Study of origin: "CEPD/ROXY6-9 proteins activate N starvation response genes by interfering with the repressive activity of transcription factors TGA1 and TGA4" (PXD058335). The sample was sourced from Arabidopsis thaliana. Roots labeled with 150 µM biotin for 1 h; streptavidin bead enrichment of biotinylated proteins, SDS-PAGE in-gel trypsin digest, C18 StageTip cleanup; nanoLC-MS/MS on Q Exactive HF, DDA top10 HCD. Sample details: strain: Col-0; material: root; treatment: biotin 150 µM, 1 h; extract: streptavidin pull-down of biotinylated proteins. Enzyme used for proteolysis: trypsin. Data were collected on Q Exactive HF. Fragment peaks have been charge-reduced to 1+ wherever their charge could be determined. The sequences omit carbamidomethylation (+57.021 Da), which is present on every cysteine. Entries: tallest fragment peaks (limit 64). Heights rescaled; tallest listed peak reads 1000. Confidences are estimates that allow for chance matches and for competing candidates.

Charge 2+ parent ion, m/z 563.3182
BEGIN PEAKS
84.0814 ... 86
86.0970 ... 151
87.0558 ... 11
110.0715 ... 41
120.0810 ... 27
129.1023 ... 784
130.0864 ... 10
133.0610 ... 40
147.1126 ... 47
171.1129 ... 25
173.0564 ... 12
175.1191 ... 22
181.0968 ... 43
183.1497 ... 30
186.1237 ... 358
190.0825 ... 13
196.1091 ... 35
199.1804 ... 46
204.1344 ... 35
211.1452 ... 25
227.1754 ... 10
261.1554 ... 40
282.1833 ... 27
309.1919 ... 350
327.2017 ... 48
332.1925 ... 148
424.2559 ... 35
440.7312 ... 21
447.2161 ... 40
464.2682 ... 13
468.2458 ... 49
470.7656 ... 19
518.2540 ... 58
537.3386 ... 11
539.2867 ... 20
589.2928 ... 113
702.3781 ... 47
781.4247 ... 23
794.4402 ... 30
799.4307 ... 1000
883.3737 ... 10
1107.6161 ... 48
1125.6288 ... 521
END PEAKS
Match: (+27.99)-LGKPIAADAGGK - probable
Modifications: formylation on the N-terminus | Elemental formula: C49H84N14O16 | Precursor error: +2.6 ppm | Matched intensity: 92% | Cleavages seen: 10 of 11 | Precursor neutral mass: 1124.622 Da | Order taken from the database: L1-G2
Matched peaks:
BEGIN PEAKS
84.0814 ... 86 imm K-NH3
86.0970 ... 151 imm L/I
87.0558 ... 11 n/a
110.0715 ... 41 n/a
120.0810 ... 27 n/a
129.1023 ... 784 y1-H2O
130.0864 ... 10 y1-NH3
133.0610 ... 40 n/a
147.1126 ... 47 y1
171.1129 ... 25 a2
173.0564 ... 12 n/a
175.1191 ... 22 n/a
181.0968 ... 43 b2-H2O
183.1497 ... 30 internal PI-CO
186.1237 ... 358 y2-H2O
190.0825 ... 13 n/a
196.1091 ... 35 n/a
199.1804 ... 46 n/a
204.1344 ... 35 y2
211.1452 ... 25 internal PI
227.1754 ... 10 n/a
261.1554 ... 40 y3
282.1833 ... 27 internal PIA
309.1919 ... 350 b3-H2O
327.2017 ... 48 b3
332.1925 ... 148 y4
424.2559 ... 35 b4
440.7312 ... 21 n/a
447.2161 ... 40 y5
464.2682 ... 13 y10(2+)
468.2458 ... 49 internal PIAAD
470.7656 ... 19 n/a
518.2540 ... 58 y6
537.3386 ... 11 b5
539.2867 ... 20 n/a
589.2928 ... 113 y7
702.3781 ... 47 y8
781.4247 ... 23 y9-H2O
794.4402 ... 30 b8
799.4307 ... 1000 y9
883.3737 ... 10 n/a
1107.6161 ... 48 n/a
1125.6288 ... 521 parent
END PEAKS